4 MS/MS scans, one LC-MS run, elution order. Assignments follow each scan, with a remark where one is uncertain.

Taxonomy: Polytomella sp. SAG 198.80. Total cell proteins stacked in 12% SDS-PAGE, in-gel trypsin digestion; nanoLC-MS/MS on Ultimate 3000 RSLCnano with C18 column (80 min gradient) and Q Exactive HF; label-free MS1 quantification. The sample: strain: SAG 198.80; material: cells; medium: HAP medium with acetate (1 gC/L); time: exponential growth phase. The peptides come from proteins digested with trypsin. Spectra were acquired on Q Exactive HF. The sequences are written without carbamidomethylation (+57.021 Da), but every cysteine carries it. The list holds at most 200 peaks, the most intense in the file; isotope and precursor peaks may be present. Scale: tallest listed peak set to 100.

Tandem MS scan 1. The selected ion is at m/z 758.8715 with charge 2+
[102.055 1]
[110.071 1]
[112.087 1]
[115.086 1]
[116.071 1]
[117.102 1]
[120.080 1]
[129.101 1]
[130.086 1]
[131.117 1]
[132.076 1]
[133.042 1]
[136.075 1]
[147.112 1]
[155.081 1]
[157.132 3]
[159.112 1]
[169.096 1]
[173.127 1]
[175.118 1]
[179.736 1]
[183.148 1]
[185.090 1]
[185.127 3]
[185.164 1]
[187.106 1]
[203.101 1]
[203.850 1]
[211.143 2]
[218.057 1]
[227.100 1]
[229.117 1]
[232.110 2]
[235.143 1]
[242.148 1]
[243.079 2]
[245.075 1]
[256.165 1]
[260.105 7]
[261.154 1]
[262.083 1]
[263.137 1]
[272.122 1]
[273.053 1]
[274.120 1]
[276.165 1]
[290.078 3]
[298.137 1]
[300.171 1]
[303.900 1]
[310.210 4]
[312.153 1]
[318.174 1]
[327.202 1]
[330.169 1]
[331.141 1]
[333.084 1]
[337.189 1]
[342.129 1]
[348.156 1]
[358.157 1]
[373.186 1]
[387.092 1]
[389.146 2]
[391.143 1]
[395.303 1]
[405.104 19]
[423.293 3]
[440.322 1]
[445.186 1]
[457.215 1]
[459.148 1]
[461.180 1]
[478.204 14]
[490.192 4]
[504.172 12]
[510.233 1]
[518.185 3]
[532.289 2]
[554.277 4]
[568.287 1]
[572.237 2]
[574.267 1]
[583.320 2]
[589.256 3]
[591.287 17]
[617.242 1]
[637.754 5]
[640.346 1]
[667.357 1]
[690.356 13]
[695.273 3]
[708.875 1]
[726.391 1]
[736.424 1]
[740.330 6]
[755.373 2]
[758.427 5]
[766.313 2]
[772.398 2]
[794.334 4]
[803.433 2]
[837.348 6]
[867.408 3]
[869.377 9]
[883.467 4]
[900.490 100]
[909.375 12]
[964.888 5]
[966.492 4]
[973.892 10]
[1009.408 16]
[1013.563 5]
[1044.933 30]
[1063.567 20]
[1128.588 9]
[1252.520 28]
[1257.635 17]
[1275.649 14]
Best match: VCEDIPIVLCGNK [99%]
Backbone bonds with an ion: 11 of 12
Neutral mass: 1515.728 Da
Order not fixed by the main ion series: V1-C2
Fragment assignments:
m/z 900.49: y8
m/z 405.10: internal-CED
m/z 591.29: y5
m/z 1257.64: y11
m/z 478.20: y4
m/z 690.36: y6
m/z 504.17: b4
m/z 260.11: b2
m/z 1013.56: y9
m/z 310.21: internal-PIV
m/z 883.47: y8-NH3
m/z 423.29: internal-IPIV
m/z 290.08: internal-CE
m/z 518.19: internal-CEDI
m/z 803.43: y7
m/z 389.15: b3
m/z 211.14: internal-IP
m/z 232.11: a2
m/z 583.32: internal-PIVLC
m/z 461.18: y4-NH3
m/z 318.17: y3
m/z 358.16: internal-EDI
m/z 387.09: internal-CED-H2O
m/z 640.35: internal-PIVLCG
m/z 183.15: internal-IP-CO
m/z 274.12: internal-LC
m/z 129.10: y1-H2O
m/z 445.19: internal-LCGN
m/z 262.08: internal-CE-CO
m/z 373.19: internal-VLC
m/z 245.08: internal-ED
m/z 133.04: imm. C(cam)
m/z 261.15: y2
m/z 229.12: internal-DI
m/z 147.11: y1
m/z 331.14: internal-LCG
m/z 102.06: imm. E
m/z 130.09: y1-NH3
m/z 218.06: internal-CG

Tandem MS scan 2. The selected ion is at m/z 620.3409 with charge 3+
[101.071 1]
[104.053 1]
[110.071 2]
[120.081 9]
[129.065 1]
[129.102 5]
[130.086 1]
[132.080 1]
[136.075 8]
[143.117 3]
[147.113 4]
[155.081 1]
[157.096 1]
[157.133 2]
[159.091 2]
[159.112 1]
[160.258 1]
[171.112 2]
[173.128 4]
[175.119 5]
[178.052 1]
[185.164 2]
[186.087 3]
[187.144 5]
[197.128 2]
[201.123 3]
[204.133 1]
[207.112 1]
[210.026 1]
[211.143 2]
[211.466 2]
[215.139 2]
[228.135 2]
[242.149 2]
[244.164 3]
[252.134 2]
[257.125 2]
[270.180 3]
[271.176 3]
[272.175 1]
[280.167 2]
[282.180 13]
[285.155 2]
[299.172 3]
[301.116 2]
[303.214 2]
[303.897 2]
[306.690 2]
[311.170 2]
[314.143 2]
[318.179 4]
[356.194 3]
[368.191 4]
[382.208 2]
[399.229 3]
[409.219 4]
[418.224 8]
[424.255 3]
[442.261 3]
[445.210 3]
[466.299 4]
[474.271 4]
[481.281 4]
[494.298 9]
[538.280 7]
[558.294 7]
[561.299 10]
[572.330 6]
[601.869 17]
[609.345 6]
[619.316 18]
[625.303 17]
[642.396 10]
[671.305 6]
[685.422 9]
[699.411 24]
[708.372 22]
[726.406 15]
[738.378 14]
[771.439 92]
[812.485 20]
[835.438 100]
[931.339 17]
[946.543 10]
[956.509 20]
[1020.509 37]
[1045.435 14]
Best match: VTVLGAAGGIGQPLSMLM(ox)K [50%]; else VTVLGAAGGIGQPLSM(ox)LMK [40%]
These differ only in where the modification sits.
Neutral mass: 1858.001 Da
Fragment assignments, taking the likeliest candidate:
m/z 835.44: y7
m/z 771.44: y7-CH4SO
m/z 1020.51: y9
m/z 625.30: y5
m/z 726.41: b9
m/z 738.38: y6
m/z 282.18: b3-H2O
m/z 418.22: y7^2
m/z 538.28: y4
m/z 558.29: y10-H2O^2
m/z 129.10: y1-H2O
m/z 409.22: y7-H2O^2
m/z 474.27: y4-CH4SO
m/z 173.13: a2
m/z 147.11: y1
m/z 356.19: internal-GIGQ
m/z 201.12: b2
m/z 299.17: internal-IGQ
m/z 186.09: internal-AGG
m/z 270.18: internal-VLG
m/z 257.13: internal-GAAG
m/z 242.15: internal-LGA
m/z 228.14: internal-GGI
m/z 285.16: internal-GGIG
m/z 130.09: y1-NH3
m/z 101.07: imm. Q
m/z 104.05: imm. M

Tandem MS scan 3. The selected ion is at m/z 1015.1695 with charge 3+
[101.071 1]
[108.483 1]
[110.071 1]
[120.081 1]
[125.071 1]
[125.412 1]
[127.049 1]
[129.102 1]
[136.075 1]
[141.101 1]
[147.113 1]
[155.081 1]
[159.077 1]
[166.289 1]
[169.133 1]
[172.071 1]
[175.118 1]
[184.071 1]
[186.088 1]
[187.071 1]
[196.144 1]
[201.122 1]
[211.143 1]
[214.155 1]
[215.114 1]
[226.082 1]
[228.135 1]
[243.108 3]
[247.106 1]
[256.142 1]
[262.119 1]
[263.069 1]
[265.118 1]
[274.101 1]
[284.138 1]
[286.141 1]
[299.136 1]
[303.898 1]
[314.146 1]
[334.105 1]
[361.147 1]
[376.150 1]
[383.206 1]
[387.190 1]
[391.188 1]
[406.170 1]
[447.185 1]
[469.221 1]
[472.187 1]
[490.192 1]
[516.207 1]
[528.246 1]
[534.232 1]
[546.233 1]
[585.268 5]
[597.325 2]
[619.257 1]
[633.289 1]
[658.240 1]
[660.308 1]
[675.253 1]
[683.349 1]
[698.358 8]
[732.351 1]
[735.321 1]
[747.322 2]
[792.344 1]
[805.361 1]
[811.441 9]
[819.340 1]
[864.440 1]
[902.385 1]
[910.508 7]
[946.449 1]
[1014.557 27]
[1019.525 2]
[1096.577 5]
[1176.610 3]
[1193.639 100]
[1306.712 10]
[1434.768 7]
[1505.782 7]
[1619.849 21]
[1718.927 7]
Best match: NGAYTGEVSADM(ox)LVNAQIPWVILGHSER [90%]
Backbone bonds with an ion: 17 of 27
Neutral mass: 3042.487 Da
Order not fixed by the main ion series: N1-G2, T5-V8, S9-L13, N15-A16, S26-E27
Fragment assignments:
m/z 1193.64: y10
m/z 1619.85: y14
m/z 1306.71: y11
m/z 811.44: y7
m/z 698.36: y6
m/z 910.51: y8
m/z 1434.77: y12
m/z 1718.93: y15
m/z 1096.58: y9
m/z 585.27: y5
m/z 243.11: b3
m/z 1176.61: y10-NH3
m/z 597.33: y10^2
m/z 383.21: internal-PWV
m/z 792.34: b8
m/z 172.07: b2
m/z 528.25: y4
m/z 284.14: y5-H2O^2
m/z 391.19: y3
m/z 406.17: b4
m/z 546.23: b6-H2O
m/z 226.08: b3-NH3
m/z 314.15: internal-NAQ
m/z 490.19: b5-NH3
m/z 136.08: imm. Y
m/z 175.12: y1
m/z 215.11: a3
m/z 265.12: internal-YT
m/z 334.11: internal-ADM(ox)
m/z 376.15: internal-DM(ox)L
m/z 286.14: internal-GEV
m/z 186.09: internal-NA
m/z 274.10: internal-SAD
m/z 211.14: internal-IP
m/z 263.07: internal-DM(ox)
m/z 247.11: internal-YT-H2O
m/z 187.07: internal-GE
m/z 110.07: imm. H
m/z 159.08: internal-TG
m/z 101.07: imm. Q

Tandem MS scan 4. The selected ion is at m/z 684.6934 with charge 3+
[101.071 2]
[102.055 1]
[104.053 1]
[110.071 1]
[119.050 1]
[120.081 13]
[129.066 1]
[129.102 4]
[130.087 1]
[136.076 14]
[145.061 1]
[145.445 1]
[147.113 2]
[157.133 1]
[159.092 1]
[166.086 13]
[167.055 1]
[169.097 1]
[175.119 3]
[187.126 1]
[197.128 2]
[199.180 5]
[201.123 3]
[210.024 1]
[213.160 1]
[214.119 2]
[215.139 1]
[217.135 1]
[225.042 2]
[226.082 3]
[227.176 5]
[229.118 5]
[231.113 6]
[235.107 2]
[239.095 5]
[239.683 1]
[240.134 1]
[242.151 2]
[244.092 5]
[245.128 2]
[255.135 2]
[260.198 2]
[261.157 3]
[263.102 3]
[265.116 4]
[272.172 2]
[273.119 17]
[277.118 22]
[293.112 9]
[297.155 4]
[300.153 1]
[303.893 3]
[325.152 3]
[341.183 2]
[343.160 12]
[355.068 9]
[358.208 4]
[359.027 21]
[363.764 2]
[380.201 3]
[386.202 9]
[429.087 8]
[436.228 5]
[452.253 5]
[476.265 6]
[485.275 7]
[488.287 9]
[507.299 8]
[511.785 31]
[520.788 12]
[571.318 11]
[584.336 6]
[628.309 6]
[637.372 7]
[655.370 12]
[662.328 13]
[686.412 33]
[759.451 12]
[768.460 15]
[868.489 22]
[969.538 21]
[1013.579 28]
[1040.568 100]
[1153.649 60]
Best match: SGQIGKPSITALVENVYEF [90%]
Backbone bonds with an ion: 9 of 18
Neutral mass: 2051.058 Da
Order not fixed by the main ion series: S1-G2, G5-K6, P7-I9, V13-E18
Fragment assignments:
m/z 1040.57: b11
m/z 1153.65: b12
m/z 511.79: b11-H2O^2
m/z 277.12: y2-H2O
m/z 868.49: b9
m/z 969.54: b10
m/z 273.12: b3
m/z 136.08: imm. Y
m/z 166.09: y1
m/z 120.08: imm. F
m/z 343.16: internal-VEN
m/z 520.79: b11^2
m/z 571.32: b6
m/z 386.20: b4
m/z 293.11: internal-YE
m/z 485.28: b10^2
m/z 476.27: b10-H2O^2
m/z 244.09: internal-EN
m/z 229.12: internal-VE
m/z 358.21: a4
m/z 265.12: internal-YE-CO
m/z 226.08: internal-EN-H2O
m/z 201.12: internal-SI
m/z 325.15: internal-VEN-H2O
m/z 101.07: imm. Q
m/z 245.13: a3
m/z 242.15: internal-QI
m/z 197.13: internal-IT-H2O
m/z 214.12: internal-NV
m/z 213.16: internal-LV
m/z 215.14: internal-IT
m/z 102.06: imm. E
m/z 145.06: b2